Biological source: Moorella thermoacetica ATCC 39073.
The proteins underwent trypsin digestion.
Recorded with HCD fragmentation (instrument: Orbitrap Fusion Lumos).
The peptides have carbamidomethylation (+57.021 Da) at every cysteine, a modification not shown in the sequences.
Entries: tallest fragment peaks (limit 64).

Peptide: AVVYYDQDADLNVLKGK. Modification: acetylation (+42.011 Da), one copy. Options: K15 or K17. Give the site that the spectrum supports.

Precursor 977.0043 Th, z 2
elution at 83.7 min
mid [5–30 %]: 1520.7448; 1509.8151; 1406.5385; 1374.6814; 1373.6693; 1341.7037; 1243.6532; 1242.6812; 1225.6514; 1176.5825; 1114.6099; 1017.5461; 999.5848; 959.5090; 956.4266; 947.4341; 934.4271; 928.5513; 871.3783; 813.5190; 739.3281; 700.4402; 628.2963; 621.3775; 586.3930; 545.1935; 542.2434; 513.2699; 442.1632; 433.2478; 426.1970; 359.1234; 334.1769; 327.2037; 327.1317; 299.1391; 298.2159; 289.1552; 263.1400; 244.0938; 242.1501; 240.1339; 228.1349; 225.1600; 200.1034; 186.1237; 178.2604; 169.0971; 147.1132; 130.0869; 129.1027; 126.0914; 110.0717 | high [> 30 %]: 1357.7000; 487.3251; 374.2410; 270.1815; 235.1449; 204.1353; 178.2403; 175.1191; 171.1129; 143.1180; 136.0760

Position of the modification: K15. Written out: AVVYYDQDADLNVLK[Acetyl]GK. Putting the modification on K15 matches y1 at 147.1132 and y2 at 204.1353; putting it on K17 does not.

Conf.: fairly confident, 90%
Identified fragments: {"126.0914": "imm(K(ac)-NH3)", "129.1027": "y1-H2O", "130.0869": "y1-NH3", "136.0760": "imm(Y)", "143.1180": "a2", "147.1132": "y1", "171.1129": "b2", "186.1237": "y2-H2O", "204.1353": "y2", "228.1349": "internal-LN", "235.1449": "internal-VY-CO", "244.0938": "internal-DQ", "263.1400": "internal-VY", "270.1815": "b3", "327.2037": "internal-LNV", "359.1234": "internal-DQD", "374.2410": "y3", "433.2478": "b4", "442.1632": "internal-YYD", "487.3251": "y4", "586.3930": "y5", "700.4402": "y6", "813.5190": "y7", "928.5513": "y8", "999.5848": "y9", "1114.6099": "y10", "1225.6514": "y11-NH3", "1242.6812": "y11", "1357.7000": "y12", "1520.7448": "y13"}